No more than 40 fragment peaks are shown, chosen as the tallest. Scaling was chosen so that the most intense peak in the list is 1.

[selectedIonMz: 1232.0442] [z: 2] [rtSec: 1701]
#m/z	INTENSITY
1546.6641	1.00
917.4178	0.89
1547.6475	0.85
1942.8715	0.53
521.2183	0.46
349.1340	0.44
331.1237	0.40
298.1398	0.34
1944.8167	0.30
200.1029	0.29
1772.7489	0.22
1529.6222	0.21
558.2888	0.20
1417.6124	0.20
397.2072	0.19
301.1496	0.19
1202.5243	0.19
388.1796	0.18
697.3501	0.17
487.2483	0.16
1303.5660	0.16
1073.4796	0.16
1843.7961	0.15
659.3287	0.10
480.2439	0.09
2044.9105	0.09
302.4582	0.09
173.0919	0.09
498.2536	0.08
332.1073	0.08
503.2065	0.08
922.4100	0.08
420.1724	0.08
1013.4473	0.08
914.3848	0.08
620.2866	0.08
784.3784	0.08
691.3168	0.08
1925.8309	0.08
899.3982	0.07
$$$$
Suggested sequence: SKAAEATNGNEETNEPEAVTAQSD (prob. 99%)
Modified residues: none
Monoisotopic mass: 2462.0681 Da
Share of listed intensity explained: 81%
Cleavages seen: 13 of 23
Observed mass: 2462.074 Da
Residues whose order the peaks leave open: S1-E5, N8-E11, P16-E17, Q22-D24
What each peak is: 349.1340 y3; 420.1724 y4; 521.2183 y5; 620.2866 y6; 691.3168 y7; 917.4178 y9; 487.2483 b5; 558.2888 b6; 659.3287 b7; 1073.4796 b11; 1202.5243 b12; 1303.5660 b13; 1417.6124 b14; 1546.6641 b15; 1772.7489 b17; 1843.7961 b18; 922.4100 b18++; 1942.8715 b19; 331.1237 y3-H2O; 332.1073 y3-NH3; 503.2065 y5-H2O; 899.3982 y9-H2O; 1529.6222 b15-NH3; 1925.8309 b19-NH3; 1013.4473 b20-H2O++; 173.0919 int AT; 200.1029 int AQ; 298.1398 int PEA; 301.1496 int TAQ; 388.1796 int TAQS; 397.2072 int PEAV; 498.2536 int PEAVT

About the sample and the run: Biological source: Nasonia vitripennis. The digesting enzyme was trypsin. Analysis was carried out on Q Exactive HF.